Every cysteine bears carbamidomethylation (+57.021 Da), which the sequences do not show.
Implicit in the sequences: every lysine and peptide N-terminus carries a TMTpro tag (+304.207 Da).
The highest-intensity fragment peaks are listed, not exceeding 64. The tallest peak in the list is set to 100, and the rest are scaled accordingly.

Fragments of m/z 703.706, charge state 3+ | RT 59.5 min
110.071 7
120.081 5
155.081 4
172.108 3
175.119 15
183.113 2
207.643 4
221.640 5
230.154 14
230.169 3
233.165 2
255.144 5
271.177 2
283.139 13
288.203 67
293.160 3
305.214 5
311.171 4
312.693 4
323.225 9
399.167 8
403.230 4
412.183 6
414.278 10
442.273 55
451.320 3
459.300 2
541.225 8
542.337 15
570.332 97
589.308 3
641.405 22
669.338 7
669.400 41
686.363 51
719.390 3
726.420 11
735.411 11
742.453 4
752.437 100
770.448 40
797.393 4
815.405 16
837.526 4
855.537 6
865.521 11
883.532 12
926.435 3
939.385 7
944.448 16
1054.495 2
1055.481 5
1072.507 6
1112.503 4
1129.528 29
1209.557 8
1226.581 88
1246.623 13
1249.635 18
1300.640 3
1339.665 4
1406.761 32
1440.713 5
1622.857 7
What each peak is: 110.071 imm H, 155.081 int(PG), 175.119 y(1), 221.640 b(1)++, 271.177 y(2)-NH3, 283.139 int(PGQ), 288.203 y(2), 305.214 intact tag, 399.167 int(PWD), 403.230 y(3), 412.183 int(PGQE), 414.278 a(1), 442.273 b(1), 541.225 int(PGQEE), 542.337 a(2), 570.332 b(2), 589.308 y(4), 641.405 a(3), 669.338 y(5)-NH3, 669.400 b(3), 686.363 y(5), 742.453 a(4), 752.437 b(4)-H2O, 770.448 b(4), 797.393 y(6)-H2O, 815.405 y(6), 855.537 a(5), 865.521 b(5)-H2O, 883.532 b(5), 926.435 y(7)-H2O, 944.448 y(7), 1054.495 y(8)-H2O, 1055.481 y(8)-NH3, 1072.507 y(8), 1112.503 y(9)-NH3, 1129.528 y(9), 1209.557 y(10)-NH3, 1226.581 y(10), 1339.665 y(11), 1440.713 y(12)
Proposed peptide: HQVTLPGQEEPWDIR (confidence 99%)
Modified residues: only the fixed ones
Calculated monoisotopic mass: 2108.0975 Da
Intensity explained: 82%
Cleavages seen: 14 of 14
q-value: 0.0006
Residues whose order the peaks leave open: none

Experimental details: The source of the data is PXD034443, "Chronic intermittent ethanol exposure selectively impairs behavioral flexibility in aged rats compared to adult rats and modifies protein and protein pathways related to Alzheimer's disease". Biological source: Rattus norvegicus. Experimental condition: material: hippocampus; time: aged (70 weeks old at start); tmt mix: ethanol gavage and water gavage rats; fraction: 19. The protease used was trypsin. Acquired on Q Exactive HF.